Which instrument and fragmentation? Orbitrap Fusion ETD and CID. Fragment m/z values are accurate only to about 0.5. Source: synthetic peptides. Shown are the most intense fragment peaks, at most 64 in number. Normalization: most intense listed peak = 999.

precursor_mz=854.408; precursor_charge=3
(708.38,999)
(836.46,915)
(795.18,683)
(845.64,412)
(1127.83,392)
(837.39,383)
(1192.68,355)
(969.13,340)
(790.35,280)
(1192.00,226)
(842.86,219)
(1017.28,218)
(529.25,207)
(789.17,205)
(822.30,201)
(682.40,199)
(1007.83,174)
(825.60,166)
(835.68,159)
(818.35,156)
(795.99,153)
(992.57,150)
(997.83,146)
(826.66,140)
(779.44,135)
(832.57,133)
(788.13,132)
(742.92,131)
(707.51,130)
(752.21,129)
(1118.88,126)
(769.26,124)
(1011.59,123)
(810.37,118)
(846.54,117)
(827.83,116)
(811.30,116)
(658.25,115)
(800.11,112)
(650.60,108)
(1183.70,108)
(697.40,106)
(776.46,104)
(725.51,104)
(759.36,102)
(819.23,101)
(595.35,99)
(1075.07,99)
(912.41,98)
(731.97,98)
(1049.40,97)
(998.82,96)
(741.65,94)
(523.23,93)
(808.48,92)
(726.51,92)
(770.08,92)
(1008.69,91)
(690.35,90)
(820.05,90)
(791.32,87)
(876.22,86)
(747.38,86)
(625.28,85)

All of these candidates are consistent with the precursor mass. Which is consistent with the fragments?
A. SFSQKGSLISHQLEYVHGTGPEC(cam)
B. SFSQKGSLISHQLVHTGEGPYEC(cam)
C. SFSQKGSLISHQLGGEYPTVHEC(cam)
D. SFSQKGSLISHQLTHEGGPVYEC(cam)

SFSQKGSLISHQLVHTGEGPYEC(cam) (B).

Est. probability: 99%
Assigned peaks:
625.28 → y5
912.41 → y8
1049.40 → y9
992.57 → y18++
707.51 → b13++
876.22 → b16++
969.13 → b18++
997.83 → b19++
1127.83 → b21++
1192.00 → b22++
795.18 → b22+++
825.60 → b15++ or y22+++